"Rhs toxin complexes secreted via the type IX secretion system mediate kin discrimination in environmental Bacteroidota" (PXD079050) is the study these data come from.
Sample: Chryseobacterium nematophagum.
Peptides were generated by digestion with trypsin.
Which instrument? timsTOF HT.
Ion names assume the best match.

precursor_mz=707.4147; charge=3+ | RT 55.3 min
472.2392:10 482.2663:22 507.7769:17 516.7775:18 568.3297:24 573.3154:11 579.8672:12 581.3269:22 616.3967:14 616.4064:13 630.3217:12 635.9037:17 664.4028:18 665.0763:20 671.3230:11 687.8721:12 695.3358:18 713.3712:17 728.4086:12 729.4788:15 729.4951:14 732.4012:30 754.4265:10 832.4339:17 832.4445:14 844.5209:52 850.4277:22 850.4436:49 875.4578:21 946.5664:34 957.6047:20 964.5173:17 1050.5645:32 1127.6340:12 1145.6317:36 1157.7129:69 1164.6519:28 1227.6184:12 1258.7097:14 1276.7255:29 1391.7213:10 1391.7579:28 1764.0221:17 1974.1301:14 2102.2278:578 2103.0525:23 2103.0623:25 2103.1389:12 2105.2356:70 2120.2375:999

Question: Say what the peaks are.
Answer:
  472.24 b4+
  482.27 b8++
  516.78 b9-H2O++
  573.32 b10-H2O++
  616.41 y6+
  635.90 y12++
  664.40 y18+++
  687.87 b12-NH3++
  713.37 b6+
  729.48 y7+
  832.43 b7-H2O+
  844.52 y8+
  850.44 b7+
  946.57 y17++
  957.60 y9+
  1050.56 b9+
  1145.63 b10-H2O+
  1157.71 y11+
  1258.71 b11-H2O+
  1276.73 b11+
  1391.76 b12+
  1764.02 y16+
  1974.13 b18+
  2120.24 precursor+

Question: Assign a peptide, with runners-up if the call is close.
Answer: EVKDIQHISILDLSGIVIK 99%